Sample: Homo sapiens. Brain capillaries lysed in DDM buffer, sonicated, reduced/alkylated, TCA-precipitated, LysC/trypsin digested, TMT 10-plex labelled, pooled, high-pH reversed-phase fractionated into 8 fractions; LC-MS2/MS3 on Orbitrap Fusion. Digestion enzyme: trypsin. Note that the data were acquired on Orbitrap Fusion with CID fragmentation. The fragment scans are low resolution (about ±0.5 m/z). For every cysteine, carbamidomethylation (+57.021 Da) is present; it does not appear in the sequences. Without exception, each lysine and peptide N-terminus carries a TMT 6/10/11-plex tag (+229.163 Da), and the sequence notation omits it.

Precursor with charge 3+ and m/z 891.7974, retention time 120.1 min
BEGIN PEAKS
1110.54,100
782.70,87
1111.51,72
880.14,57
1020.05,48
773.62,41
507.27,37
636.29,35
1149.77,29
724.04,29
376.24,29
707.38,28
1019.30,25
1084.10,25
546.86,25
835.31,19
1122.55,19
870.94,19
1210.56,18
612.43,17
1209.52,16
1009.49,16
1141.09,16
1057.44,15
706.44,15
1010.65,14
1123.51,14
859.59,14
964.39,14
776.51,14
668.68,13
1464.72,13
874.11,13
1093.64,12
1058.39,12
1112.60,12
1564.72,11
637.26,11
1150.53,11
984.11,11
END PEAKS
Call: YSILSESTPGSLSGTEQAEMK
Est. probability: 99%
Formula: C109[13C]8H191N25[15N]2O41S
Monoisotopic mass: 2672.3621 Da
Explained intensity: 66%
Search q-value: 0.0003
Protein match: Ankyrin-1 (ANK1, P16157)
Location: 1386-1406
Order not fixed by the main ion series: S2-L4, S5-S7, P9-L12, G14-T15
Interpreted peaks:
376.24: y1
507.27: y2
636.29: y3
637.26: y3 M+1
706.44: b4
707.38: y4
724.04: b12-H2O^2
776.51: b13^2
782.70: y13^2
835.31: y5
964.39: y6
984.11: b17^2
1009.49: b7
1019.30: b18^2
1084.10: b19^2
1110.54: b8
1111.51: b8 M+1
1122.55: y8
1123.51: y8 M+1
1141.09: y20^2
1149.77: b20^2
1209.52: y9
1464.72: b12